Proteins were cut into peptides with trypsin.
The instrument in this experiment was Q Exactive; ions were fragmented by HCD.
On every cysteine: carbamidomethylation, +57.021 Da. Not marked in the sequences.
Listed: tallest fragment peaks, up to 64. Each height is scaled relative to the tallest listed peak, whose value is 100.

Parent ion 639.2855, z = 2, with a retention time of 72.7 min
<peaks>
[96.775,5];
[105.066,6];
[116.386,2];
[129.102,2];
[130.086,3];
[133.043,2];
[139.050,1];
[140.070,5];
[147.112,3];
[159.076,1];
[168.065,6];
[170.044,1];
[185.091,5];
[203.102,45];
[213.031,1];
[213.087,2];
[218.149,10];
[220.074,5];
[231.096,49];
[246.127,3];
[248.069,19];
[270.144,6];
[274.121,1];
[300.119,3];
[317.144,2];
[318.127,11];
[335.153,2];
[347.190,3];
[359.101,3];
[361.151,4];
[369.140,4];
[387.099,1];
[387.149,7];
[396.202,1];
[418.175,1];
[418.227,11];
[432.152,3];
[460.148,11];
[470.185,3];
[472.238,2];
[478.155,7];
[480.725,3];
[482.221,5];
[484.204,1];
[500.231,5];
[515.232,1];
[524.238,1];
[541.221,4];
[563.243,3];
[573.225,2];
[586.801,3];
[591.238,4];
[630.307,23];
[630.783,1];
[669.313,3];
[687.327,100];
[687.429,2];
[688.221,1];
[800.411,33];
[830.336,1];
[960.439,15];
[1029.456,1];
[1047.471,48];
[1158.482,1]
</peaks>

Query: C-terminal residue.
K = lysine.

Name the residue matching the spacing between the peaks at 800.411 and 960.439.
A gap of 160.028 fits cysteine (C) with carbamidomethylation, residue mass 160.031.

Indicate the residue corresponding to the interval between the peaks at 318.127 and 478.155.
Peak-to-peak difference 160.028; matches cysteine (C) with carbamidomethylation, residue mass 160.031.

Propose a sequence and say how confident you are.
TESCIGPDAEAK, 99%

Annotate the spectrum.
129.102 = y1-H2O | 130.086 = y1-NH3 | 133.043 = imm C(cam) | 147.112 = y1 | 203.102 = a2 | 213.087 = b2-H2O | 218.149 = y2 | 220.074 = internal SC-CO | 231.096 = b2 | 246.127 = internal CI-CO | 248.069 = internal SC | 274.121 = internal CI | 300.119 = b3-H2O | 318.127 = b3 | 347.190 = y3 | 361.151 = internal SCI | 387.149 = internal DAEA | 418.175 = internal SCIG | 418.227 = y4 | 460.148 = b4-H2O | 478.155 = b4 | 480.725 = y9^2 | 484.204 = internal PDAEA | 515.232 = y10-H2O^2 | 524.238 = y10^2 | 563.243 = a5 | 573.225 = b5-H2O | 591.238 = b5 | 630.307 = y6 | 669.313 = y7-H2O | 687.327 = y7 | 800.411 = y8 | 960.439 = y9 | 1029.456 = y10-H2O | 1047.471 = y10

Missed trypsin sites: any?
None present.

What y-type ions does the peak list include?
y1, y2, y3, y4, y6, y7, y8, y9 and y10.

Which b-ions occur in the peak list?
b2, b3, b4 and b5.

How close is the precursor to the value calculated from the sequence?
The calculated m/z comes out at 639.2875, for an error of -3.2 ppm.